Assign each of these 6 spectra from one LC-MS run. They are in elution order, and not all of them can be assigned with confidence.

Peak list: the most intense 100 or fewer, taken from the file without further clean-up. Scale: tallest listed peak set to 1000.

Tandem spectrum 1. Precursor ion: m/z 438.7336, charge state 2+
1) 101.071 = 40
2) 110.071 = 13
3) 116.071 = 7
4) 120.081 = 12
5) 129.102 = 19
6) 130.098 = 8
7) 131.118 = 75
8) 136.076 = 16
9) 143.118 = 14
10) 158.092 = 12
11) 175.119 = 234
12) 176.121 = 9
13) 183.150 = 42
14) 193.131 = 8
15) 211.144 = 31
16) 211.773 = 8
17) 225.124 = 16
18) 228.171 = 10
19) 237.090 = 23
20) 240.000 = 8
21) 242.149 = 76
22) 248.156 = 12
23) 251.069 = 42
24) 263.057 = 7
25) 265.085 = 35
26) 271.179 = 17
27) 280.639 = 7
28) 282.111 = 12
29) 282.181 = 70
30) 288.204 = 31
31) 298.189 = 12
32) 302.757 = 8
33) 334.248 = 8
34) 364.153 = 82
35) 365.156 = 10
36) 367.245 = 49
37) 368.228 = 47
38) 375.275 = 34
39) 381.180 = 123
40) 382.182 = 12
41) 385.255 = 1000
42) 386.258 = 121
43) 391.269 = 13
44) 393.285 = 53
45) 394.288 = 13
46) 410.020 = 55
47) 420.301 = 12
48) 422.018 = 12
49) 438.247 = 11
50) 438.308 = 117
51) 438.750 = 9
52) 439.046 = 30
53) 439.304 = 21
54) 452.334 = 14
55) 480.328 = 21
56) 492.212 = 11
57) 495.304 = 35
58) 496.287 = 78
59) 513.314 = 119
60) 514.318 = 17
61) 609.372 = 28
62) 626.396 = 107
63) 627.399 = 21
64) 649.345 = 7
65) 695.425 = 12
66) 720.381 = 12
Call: VC[+47.9847]LQPIR (90%)
Theoretical neutral mass: 875.4535 Da; Explained intensity: 71%; Bonds covered: 5 of 6
Assigned peaks:
m/z 101.071: imm(Q)
m/z 158.092: y1-NH3
m/z 175.119: y1
m/z 176.121: y1 M+1
m/z 183.150: int. PI-CO
m/z 211.144: int. PI
m/z 237.090: int. C[+47.9847]L-CO
m/z 242.149: int. LQ
m/z 251.069: b2
m/z 265.085: int. C[+47.9847]L
m/z 271.179: y2-NH3
m/z 288.204: y2
m/z 364.153: b3
m/z 365.156: b3 M+1
m/z 367.245: y3-H2O
m/z 368.228: y3-NH3
m/z 385.255: y3
m/z 386.258: y3 M+1
m/z 492.212: b4
m/z 495.304: y4-H2O
m/z 496.287: y4-NH3
m/z 513.314: y4
m/z 514.318: y4 M+1
m/z 609.372: y5-NH3
m/z 626.396: y5
m/z 627.399: y5 M+1

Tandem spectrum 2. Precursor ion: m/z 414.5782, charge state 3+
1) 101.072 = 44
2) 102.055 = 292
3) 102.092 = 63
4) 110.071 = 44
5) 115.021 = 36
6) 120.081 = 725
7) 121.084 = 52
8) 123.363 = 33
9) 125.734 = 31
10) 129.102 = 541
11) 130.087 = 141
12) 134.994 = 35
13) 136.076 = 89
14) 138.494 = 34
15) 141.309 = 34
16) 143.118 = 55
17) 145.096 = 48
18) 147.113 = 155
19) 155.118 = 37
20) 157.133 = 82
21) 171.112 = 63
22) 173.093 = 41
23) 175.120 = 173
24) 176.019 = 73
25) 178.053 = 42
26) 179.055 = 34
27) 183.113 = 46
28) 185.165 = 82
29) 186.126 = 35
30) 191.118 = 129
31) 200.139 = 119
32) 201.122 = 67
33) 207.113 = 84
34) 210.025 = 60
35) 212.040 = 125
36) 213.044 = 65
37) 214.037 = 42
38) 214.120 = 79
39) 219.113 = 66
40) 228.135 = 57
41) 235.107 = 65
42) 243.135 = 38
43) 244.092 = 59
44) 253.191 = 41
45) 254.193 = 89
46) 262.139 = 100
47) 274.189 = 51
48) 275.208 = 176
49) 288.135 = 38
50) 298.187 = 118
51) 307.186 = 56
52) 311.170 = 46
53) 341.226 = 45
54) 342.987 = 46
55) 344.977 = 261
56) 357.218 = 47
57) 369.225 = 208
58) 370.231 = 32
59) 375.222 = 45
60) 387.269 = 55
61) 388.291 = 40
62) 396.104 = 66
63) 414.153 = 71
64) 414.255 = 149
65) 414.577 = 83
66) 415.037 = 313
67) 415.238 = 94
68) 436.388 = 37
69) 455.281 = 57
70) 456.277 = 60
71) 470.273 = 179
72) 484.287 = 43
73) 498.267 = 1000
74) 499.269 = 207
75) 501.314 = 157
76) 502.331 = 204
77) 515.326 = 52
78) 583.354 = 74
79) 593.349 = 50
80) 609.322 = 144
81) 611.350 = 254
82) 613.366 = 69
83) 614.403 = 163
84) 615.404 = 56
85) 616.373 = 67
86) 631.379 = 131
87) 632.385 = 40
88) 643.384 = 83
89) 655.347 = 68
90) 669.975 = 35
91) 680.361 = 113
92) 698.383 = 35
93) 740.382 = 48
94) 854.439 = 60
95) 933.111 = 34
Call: [+27.9949]-LRAEIENIKK (85%); alternatively other (15%)
Theoretical neutral mass: 1240.7139 Da; Explained intensity: 41%; Bonds covered: 8 of 9; Source protein: Keratin, type II cytoskeletal 4 (Krt4, P07744); Position in protein: 374-383
Assigned peaks:
m/z 102.055: imm(E)
m/z 129.102: y1-H2O
m/z 130.087: y1-NH3
m/z 147.113: y1
m/z 275.208: y2
m/z 298.187: b2
m/z 307.186: y5-H2O(2+)
m/z 341.226: a3
m/z 369.225: b3
m/z 370.231: b3 M+1
m/z 388.291: y3
m/z 414.577: precursor(3+)
m/z 470.273: a4
m/z 498.267: b4
m/z 499.269: b4 M+1
m/z 502.331: y4
m/z 583.354: a5
m/z 611.350: b5
m/z 613.366: y5-H2O
m/z 631.379: y5
m/z 632.385: y5 M+1
m/z 854.439: b7

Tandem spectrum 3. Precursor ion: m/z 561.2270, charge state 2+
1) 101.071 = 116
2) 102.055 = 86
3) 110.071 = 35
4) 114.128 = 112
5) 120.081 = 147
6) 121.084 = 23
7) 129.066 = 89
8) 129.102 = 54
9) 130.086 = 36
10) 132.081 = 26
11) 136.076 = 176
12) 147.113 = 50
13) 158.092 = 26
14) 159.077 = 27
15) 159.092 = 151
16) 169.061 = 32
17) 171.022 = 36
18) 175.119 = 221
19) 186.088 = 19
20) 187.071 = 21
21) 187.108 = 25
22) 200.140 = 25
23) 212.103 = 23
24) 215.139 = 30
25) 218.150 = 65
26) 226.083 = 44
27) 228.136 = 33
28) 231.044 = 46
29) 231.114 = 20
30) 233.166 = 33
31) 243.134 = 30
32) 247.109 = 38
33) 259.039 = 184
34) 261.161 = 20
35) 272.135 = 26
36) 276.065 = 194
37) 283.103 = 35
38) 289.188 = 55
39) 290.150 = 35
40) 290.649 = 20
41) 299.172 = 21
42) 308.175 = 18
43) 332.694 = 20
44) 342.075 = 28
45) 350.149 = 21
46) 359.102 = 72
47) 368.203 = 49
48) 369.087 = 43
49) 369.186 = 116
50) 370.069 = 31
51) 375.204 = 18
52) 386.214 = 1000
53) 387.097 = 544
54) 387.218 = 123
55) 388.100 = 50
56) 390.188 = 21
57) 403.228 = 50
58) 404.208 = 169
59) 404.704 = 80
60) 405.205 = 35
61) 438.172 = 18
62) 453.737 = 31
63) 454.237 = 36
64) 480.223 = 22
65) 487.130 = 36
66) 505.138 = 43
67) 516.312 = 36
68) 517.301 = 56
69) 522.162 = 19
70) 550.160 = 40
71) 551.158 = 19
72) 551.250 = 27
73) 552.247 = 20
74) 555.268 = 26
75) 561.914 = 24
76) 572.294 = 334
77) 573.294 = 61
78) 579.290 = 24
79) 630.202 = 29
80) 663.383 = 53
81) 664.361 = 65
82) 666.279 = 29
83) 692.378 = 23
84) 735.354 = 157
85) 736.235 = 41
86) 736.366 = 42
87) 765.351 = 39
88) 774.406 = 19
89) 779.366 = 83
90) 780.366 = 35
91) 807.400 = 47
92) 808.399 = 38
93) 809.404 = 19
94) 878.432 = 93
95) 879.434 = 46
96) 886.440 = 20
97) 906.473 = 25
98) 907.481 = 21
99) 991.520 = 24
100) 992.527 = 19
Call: C[+57.0215]DQ[-17.0265]YWPNR (75%); alternatively other (25%)
Assigned peaks:
m/z 136.076: imm(Y)
m/z 158.092: y1-NH3
m/z 159.092: imm(W)
m/z 175.119: y1
m/z 212.103: int. PN
m/z 272.135: y2-NH3
m/z 276.065: b2
m/z 350.149: int. YW
m/z 359.102: a3
m/z 368.203: y3-H2O
m/z 369.087: b3-H2O
m/z 369.186: y3-NH3
m/z 370.069: b3-NH3
m/z 386.214: y3
m/z 387.097: b3
m/z 387.218: y3 M+1
m/z 388.100: b3 M+1
m/z 522.162: a4
m/z 550.160: b4
m/z 555.268: y4-NH3
m/z 572.294: y4
m/z 573.294: y4 M+1
m/z 735.354: y5
m/z 736.235: b5

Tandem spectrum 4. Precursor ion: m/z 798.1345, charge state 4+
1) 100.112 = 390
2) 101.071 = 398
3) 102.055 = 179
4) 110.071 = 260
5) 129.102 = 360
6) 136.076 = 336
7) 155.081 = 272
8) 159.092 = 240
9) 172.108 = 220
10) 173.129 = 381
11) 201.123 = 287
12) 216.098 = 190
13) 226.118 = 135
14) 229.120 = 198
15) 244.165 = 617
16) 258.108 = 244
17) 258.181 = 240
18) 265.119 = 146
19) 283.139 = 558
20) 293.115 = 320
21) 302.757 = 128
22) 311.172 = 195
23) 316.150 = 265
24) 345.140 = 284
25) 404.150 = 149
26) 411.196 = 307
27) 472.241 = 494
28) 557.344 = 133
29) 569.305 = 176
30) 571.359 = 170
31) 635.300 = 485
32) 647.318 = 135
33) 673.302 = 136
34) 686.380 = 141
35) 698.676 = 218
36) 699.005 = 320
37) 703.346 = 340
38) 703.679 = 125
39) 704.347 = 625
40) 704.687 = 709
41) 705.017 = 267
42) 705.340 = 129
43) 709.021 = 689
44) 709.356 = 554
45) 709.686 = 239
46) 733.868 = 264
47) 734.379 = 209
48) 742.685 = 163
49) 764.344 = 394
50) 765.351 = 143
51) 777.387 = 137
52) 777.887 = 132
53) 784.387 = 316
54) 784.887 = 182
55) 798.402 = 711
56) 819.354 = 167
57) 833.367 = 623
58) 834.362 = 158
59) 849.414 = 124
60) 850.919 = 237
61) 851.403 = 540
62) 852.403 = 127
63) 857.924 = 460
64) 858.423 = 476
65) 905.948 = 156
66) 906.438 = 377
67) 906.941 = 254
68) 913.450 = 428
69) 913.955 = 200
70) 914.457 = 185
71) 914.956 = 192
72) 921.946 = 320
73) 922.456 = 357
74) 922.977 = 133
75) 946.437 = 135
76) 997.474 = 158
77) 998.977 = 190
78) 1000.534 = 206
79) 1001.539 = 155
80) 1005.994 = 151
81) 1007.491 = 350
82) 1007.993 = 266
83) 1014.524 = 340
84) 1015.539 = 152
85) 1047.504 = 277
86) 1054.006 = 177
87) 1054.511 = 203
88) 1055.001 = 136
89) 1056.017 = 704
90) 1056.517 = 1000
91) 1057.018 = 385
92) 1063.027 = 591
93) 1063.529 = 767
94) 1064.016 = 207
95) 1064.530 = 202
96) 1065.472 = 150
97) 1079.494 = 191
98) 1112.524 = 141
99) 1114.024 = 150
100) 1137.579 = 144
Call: LSQE[+14.0157]YESIDPGQQFTWEHSNLEANKPK (70%); alternatively LSQEYE[+14.0157]SIDPGQQFTWEHSNLEANKPK (15%); alternatively other (15%)
Assigned peaks (first sequence):
m/z 101.071: imm(Q)
m/z 102.055: imm(E)
m/z 110.071: imm(H)
m/z 129.102: y1-H2O
m/z 136.076: imm(Y)
m/z 159.092: imm(W)
m/z 173.129: a2
m/z 201.123: b2
m/z 244.165: y2
m/z 283.139: int. PGQ
m/z 311.172: b3-H2O
m/z 316.150: int. SID
m/z 411.196: int. PGQQ
m/z 472.241: b4
m/z 557.344: y5
m/z 569.305: y10(2+)
m/z 635.300: b5
m/z 686.380: y6
m/z 704.347: y18(3+)
m/z 704.687: y18(3+) M+1
m/z 705.017: y18(3+) M+2
m/z 742.685: y19(3+)
m/z 764.344: b6
m/z 765.351: b6 M+1
m/z 777.387: y13(2+)
m/z 777.887: y13(2+) M+1
m/z 833.367: b7-H2O
m/z 850.919: y14(2+)
m/z 905.948: y15-H2O(2+)
m/z 906.438: y15-NH3(2+)
m/z 906.941: y15-NH3(2+) M+1
m/z 946.437: b8-H2O
m/z 998.977: y17-NH3(2+)
m/z 1000.534: y9
m/z 1001.539: y9 M+1
m/z 1007.491: y17(2+)
m/z 1007.993: y17(2+) M+1
m/z 1047.504: y18-NH3(2+)
m/z 1056.017: y18(2+)
m/z 1056.517: y18(2+) M+1
m/z 1057.018: y18(2+) M+2
m/z 1079.494: b9

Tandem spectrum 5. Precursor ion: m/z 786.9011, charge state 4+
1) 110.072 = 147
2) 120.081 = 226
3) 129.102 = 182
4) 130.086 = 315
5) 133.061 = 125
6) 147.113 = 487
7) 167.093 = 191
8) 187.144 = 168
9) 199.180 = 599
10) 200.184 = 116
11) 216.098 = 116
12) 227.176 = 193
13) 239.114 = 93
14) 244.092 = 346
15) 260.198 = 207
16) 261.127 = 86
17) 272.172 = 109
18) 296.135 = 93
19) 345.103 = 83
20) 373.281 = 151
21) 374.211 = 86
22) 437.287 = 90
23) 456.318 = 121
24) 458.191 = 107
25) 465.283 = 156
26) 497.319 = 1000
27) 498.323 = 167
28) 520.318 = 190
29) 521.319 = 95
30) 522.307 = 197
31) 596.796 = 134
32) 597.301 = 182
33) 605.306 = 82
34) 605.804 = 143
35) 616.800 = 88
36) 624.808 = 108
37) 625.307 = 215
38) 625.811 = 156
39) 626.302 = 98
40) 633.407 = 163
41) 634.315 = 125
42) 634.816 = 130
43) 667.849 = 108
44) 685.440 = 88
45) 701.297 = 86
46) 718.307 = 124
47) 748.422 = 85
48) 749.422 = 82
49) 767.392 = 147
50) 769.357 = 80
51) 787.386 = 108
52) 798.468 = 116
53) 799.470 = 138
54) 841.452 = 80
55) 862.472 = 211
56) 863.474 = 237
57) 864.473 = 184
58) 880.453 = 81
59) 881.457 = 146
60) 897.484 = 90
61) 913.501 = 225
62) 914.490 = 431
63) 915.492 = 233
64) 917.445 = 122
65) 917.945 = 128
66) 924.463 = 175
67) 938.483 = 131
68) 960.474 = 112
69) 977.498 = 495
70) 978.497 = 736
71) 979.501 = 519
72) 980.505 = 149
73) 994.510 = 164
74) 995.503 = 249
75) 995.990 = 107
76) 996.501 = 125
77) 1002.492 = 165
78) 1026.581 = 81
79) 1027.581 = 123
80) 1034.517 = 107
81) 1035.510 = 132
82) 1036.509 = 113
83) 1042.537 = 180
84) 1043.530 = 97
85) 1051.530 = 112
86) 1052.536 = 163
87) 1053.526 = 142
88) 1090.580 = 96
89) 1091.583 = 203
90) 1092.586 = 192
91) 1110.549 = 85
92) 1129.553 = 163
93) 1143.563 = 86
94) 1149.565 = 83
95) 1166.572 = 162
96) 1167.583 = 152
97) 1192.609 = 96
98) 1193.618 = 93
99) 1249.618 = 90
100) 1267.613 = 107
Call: FIREPK[+27.9949]DQIGVSGGVASFVC[+57.0215]QATGDPKPR (15%); alternatively [+27.9949]-FIREPKDQIGVSGGVASFVC[+57.0215]QATGDPKPR (10%); alternatively other (75%)
Assigned peaks (first sequence):
m/z 120.081: imm(F)
m/z 272.172: y2
m/z 497.319: y4
m/z 498.323: y4 M+1
m/z 605.804: y11-H2O(2+)
m/z 767.392: y14(2+)
m/z 841.452: y8
m/z 914.490: b7
m/z 915.492: b7 M+1
m/z 917.445: y18(2+)
m/z 917.945: y18(2+) M+1
m/z 995.503: y20(2+)
m/z 1042.537: b8
m/z 1129.553: y10
m/z 1143.563: b21-H2O(2+)

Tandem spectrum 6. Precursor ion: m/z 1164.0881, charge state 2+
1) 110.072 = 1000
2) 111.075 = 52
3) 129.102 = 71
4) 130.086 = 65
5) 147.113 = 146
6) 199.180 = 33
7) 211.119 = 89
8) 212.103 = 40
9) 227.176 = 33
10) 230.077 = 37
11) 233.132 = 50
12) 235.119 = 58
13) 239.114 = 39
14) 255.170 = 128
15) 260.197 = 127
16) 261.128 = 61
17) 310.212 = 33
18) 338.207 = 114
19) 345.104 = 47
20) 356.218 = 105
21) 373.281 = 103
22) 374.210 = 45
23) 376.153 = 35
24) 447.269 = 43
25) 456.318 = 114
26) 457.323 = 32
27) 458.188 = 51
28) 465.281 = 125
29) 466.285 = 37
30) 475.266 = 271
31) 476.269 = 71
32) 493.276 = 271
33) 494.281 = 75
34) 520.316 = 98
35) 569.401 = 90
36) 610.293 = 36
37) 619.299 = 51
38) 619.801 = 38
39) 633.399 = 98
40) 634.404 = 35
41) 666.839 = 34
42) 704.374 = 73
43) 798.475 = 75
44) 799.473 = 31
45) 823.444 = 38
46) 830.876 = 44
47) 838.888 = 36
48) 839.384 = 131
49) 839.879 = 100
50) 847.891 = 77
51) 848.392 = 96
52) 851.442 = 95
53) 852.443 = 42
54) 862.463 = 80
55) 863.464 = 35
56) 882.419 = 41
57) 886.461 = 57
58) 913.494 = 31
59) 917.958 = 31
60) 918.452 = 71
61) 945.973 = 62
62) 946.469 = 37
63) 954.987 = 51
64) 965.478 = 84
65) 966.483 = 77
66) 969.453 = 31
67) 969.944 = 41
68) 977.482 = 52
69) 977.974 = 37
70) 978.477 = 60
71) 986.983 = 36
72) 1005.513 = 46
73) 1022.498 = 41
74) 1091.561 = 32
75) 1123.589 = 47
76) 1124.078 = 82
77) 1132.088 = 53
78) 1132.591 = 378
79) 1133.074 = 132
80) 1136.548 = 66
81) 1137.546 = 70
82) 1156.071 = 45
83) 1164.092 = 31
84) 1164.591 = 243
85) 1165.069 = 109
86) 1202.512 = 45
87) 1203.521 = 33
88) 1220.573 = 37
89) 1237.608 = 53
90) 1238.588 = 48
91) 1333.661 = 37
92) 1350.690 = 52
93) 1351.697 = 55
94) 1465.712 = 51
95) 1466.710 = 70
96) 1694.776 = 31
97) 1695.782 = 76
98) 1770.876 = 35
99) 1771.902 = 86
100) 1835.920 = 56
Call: [+27.9949]-IITHPNFNGNTLDNDIM[+15.9949]LIK (60%); alternatively IIT[+27.9949]HPNFNGNTLDNDIM[+15.9949]LIK (10%); alternatively other (30%)
Assigned peaks (first sequence):
m/z 110.072: imm(H)
m/z 111.075: imm(H) M+1
m/z 129.102: y1-H2O
m/z 130.086: y1-NH3
m/z 147.113: y1
m/z 211.119: int. TH-CO
m/z 212.103: int. PN
m/z 227.176: a2
m/z 230.077: int. DN
m/z 233.132: int. IM[+15.9949]-CO
m/z 235.119: int. HP
m/z 239.114: int. TH
m/z 255.170: b2
m/z 260.197: y2
m/z 261.128: int. IM[+15.9949]
m/z 338.207: b3-H2O
m/z 345.104: int. DND
m/z 356.218: b3
m/z 373.281: y3
m/z 374.210: int. IM[+15.9949]L
m/z 376.153: int. DIM[+15.9949]
m/z 456.318: y4-CH4SO
m/z 457.323: y4-CH4SO M+1
m/z 458.188: int. LDND
m/z 465.281: a4
m/z 466.285: a4 M+1
m/z 475.266: b4-H2O
m/z 476.269: b4-H2O M+1
m/z 493.276: b4
m/z 494.281: b4 M+1
m/z 520.316: y4
m/z 569.401: y5-CH4SO
m/z 610.293: b11-H2O(2+)
m/z 619.299: b11(2+)
m/z 619.801: b11(2+) M+1
m/z 633.399: y5
m/z 634.404: y5 M+1
m/z 666.839: b12-H2O(2+)
m/z 704.374: b6
m/z 798.475: y7-CH4SO
m/z 799.473: y7-CH4SO M+1
m/z 823.444: a7
m/z 838.888: b15-H2O(2+)
m/z 839.384: b15-NH3(2+)
m/z 839.879: b15-NH3(2+) M+1
m/z 847.891: b15(2+)
m/z 848.392: b15(2+) M+1
m/z 851.442: b7
m/z 852.443: b7 M+1
m/z 862.463: y7
m/z 863.464: y7 M+1
m/z 913.494: y8-CH4SO
m/z 917.958: y16(2+)
m/z 965.478: b8
m/z 966.483: b8 M+1
m/z 1022.498: b9
m/z 1132.088: precursor-CH4SO(2+)
m/z 1136.548: b10
m/z 1137.546: b10 M+1
m/z 1164.092: precursor(2+)
m/z 1220.573: b11-NH3
m/z 1237.608: b11
m/z 1333.661: b12-NH3
m/z 1350.690: b12
m/z 1351.697: b12 M+1
m/z 1465.712: b13
m/z 1466.710: b13 M+1
m/z 1694.776: b15

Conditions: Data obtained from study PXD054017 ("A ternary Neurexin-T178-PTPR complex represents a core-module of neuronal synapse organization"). The study covers Mus musculus and Rattus norvegicus. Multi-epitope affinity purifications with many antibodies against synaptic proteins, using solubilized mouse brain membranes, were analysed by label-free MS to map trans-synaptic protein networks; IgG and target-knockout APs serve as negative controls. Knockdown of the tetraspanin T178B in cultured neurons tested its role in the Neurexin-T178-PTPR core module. Experimental condition: genotype: T178B knockdown (shRNA); treatment: affinity purification with anti-PTPRS; method: Q Exactive HF-X, HCD top25. Digest: trypsin.